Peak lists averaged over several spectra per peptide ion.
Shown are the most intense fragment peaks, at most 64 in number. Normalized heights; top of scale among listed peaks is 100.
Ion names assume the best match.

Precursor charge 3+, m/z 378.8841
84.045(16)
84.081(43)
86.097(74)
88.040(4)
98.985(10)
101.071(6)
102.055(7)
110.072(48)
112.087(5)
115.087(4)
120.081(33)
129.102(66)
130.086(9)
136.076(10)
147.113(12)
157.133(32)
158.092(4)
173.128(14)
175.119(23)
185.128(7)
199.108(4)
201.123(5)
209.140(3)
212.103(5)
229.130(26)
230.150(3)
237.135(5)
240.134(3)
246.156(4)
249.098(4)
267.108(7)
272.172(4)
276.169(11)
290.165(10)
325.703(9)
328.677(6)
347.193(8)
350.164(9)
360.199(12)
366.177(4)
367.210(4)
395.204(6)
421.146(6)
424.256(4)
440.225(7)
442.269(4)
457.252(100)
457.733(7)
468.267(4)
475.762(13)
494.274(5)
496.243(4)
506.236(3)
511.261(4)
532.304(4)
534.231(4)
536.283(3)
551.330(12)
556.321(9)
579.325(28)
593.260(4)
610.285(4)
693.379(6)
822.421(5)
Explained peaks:
y(1) +R 175.119
y(2) +A 246.156
y(3) +N 360.199
y(4) +P 457.252
y(4)^2+ 229.130
y(5) +V 556.321
y(6) +H 693.379
y(6)^2+ 347.193
y(7) +E 822.421
y(8)^2+ +K 475.762
y(9)^2+ +L 532.304
b(2) +AL 185.128
b(4) +KE 442.269
b(5) +H 579.325
b(5)^2+ 290.165
y(1)-NH3 158.092
y(4)-NH3 440.225
b(4)-H2O 424.256
a(2) 157.133
a(5) 551.330
internal HV-CO 209.140
internal PN 212.103
internal HV 237.135
internal EH-H2O 249.098
internal EH 267.108
internal EHV 366.177
internal KEH 395.204
internal KEHV 494.274
imm(E-H2O) 84.045
imm(K-NH3) 84.081
imm(L/I) 86.097
imm(E) 102.055
imm(H) 110.072
imm(R-NH3) 112.087
Putative IDs:
* ALKEHVPNAR (99%)
Mods: none | Cleavages seen: 9 of 9 | Taxon: Escherichia coli | Order taken from the database: none

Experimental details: Species of origin: Escherichia coli. Fragmentation = HCD.